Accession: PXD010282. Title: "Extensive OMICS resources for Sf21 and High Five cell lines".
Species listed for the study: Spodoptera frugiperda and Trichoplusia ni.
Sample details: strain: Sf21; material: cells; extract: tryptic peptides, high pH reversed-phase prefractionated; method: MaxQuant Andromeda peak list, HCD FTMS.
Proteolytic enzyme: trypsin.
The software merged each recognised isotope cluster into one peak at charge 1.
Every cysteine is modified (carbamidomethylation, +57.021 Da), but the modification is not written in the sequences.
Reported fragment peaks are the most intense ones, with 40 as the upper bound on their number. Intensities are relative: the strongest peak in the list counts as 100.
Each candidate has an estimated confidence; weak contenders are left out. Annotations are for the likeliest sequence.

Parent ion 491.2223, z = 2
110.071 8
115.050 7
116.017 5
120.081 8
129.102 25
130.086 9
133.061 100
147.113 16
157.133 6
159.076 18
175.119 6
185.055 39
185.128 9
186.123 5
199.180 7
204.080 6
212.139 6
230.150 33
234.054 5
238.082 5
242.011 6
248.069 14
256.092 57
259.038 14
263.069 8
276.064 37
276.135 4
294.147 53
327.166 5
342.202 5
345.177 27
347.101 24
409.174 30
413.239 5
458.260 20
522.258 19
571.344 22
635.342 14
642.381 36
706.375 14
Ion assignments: 147.11: y1, 294.15: y2, 409.17: y3, 522.26: y4, 635.34: y5, 706.38: y6, 276.06: b2, 347.10: b3, 129.10: y1-H2O, 130.09: y1-NH3, 230.15: y2-CH4SO, 276.14: y2-H2O, 458.26: y4-CH4SO, 571.34: y5-CH4SO, 642.38: y6-CH4SO, 345.18: y6-NH3²⁺, 248.07: a2, 342.20: int(LID), 413.24: int(ALID)
Top candidate: DCALIDM[+15.9949]K
Chance of being right: 0.99
Modified residues: oxidation on M7 | Theoretical neutral mass: 980.4307 Da | Intensity explained: 55% | Bonds covered: 6 of 7 | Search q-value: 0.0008 | Neutral mass: 980.430 Da